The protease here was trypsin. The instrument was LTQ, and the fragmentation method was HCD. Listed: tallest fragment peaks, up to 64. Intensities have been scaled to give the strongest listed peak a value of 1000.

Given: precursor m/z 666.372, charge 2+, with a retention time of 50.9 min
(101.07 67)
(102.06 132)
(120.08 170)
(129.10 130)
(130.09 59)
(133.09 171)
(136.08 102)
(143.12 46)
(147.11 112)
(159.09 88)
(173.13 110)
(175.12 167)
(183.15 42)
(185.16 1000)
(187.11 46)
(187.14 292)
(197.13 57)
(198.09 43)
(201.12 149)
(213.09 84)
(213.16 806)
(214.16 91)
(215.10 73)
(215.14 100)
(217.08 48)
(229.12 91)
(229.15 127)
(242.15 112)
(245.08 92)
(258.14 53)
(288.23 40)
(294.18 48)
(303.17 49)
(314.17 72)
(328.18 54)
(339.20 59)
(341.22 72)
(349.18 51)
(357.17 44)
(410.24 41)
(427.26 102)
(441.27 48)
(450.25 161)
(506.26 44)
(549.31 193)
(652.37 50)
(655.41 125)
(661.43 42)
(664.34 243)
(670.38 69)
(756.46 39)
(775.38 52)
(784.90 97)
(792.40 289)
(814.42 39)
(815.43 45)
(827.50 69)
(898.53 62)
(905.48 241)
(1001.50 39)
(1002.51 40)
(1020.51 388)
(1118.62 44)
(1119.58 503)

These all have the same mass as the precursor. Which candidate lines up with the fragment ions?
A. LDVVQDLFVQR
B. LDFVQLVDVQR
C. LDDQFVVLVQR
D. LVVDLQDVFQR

(D)
Matched ions (b and y): 7 for A, 3 for B, 3 for C and 11 for D.

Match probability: 99%
Annotation: a2 at 185.16; b2 at 213.16; y9 at 1119.58; y8 at 1020.51; y6 at 792.40; y5 at 664.34; y7 at 905.48; y4 at 549.31; F immonium at 120.08; y1 at 175.12; y3 at 450.25; internal DL-28 at 201.12; internal LQ at 242.15; b4 at 427.26; internal DL at 229.12; b2 isotope at 214.16; internal VD at 215.10; internal VVD at 314.17; Q immonium at 101.07; y6-17 at 775.38; y2 at 303.17; internal VD-28 at 187.11; internal DLQ at 357.17